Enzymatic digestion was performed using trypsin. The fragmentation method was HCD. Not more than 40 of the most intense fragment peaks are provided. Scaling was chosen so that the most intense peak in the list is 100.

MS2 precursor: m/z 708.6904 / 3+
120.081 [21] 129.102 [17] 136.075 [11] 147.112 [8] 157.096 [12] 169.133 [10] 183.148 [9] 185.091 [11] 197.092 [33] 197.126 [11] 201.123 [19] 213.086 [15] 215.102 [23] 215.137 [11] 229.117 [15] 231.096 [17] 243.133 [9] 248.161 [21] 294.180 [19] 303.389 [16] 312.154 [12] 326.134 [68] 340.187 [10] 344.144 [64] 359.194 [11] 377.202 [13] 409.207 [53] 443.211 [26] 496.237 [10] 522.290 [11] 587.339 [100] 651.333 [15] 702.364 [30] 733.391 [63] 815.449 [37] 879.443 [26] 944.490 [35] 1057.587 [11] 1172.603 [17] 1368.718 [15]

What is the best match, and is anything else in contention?
(+42.01)-ATEVESPPVDIEIDPIETK (0.99)

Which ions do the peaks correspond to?
129.102 (y1-H2O), 147.112 (y1), 157.096 (internal SP-CO), 169.133 (internal PV-CO), 185.091 (internal SP), 197.092 (b2-H2O), 197.126 (internal PV), 201.123 (internal EV-CO), 213.086 (internal DP), 215.102 (b2), 215.137 (internal IE-CO), 229.117 (internal EV), 231.096 (internal TE), 243.133 (internal IE), 248.161 (y2), 294.180 (internal PPV), 312.154 (internal PVD), 326.134 (b3-H2O), 340.187 (internal PIE), 344.144 (b3), 359.194 (y3-H2O), 377.202 (y3), 409.207 (internal PPVD), 443.211 (b4), 522.290 (internal PPVDI), 587.339 (y5), 651.333 (internal PPVDIE), 702.364 (y6), 733.391 (y13^2), 815.449 (y7), 944.490 (y8), 1172.603 (y10), 1368.718 (y12)

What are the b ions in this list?
b2, b3 and b4.

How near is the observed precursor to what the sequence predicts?
Since the calculated m/z is 708.6913, the error works out to -1.3 ppm.

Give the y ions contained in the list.
y1, y2, y3, y5, y6, y7, y8, y10, y12 and y13.

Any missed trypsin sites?
Missed sites: 0.